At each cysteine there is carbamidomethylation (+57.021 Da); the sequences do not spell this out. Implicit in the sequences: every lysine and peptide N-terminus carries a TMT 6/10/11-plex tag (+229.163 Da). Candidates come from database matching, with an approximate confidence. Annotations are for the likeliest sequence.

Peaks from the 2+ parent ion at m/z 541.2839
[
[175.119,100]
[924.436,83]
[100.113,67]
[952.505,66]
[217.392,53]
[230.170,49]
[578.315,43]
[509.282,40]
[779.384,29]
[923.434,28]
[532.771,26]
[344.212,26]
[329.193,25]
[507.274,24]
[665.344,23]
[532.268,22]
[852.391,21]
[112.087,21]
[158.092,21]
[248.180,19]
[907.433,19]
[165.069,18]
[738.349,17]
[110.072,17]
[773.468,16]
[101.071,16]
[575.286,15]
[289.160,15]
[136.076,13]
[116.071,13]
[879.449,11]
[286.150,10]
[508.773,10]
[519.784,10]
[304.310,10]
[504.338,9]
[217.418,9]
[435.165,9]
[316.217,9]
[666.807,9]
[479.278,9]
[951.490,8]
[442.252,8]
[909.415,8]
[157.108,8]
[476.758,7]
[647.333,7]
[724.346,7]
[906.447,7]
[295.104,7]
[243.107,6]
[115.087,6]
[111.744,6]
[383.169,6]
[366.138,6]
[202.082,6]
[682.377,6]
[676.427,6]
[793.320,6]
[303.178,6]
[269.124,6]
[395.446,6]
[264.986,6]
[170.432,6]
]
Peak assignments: y1 = 175.12, whole tag = 230.17, b3 = 578.32, b5 = 779.38, precursor-NH3(2+) = 532.77, b1 = 344.21, b2 = 507.27, b4 = 665.34, precursor-H2O(2+) = 532.27, imm. R-NH3 = 112.09, y1-NH3 = 158.09, b6 = 907.43, y6 = 738.35, imm. Q = 101.07, y5 = 575.29, imm. Y = 136.08, a6 = 879.45, y2-NH3 = 286.15, a1 = 316.22, a2 = 479.28, y1-H2O = 157.11, b4-H2O = 647.33, y2 = 303.18
Rank 1: NYASNQR (confidence 98%)
Calculated monoisotopic mass: 1080.5515 Da | Mass error: +1.6 ppm | Cleavages seen: 6 of 6 | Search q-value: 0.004 | Specificity: one end was not made by the enzyme | Order not fixed by the main ion series: none

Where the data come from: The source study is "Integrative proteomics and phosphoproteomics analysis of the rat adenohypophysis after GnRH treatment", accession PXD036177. Source species: Rattus norvegicus. Conditions of this sample: material: adenohypophysis; multiplexed conditions: negative control and GnRH (gonadorelin) treated. enzyme=trypsin. Acquisition: HCD on Q Exactive HF.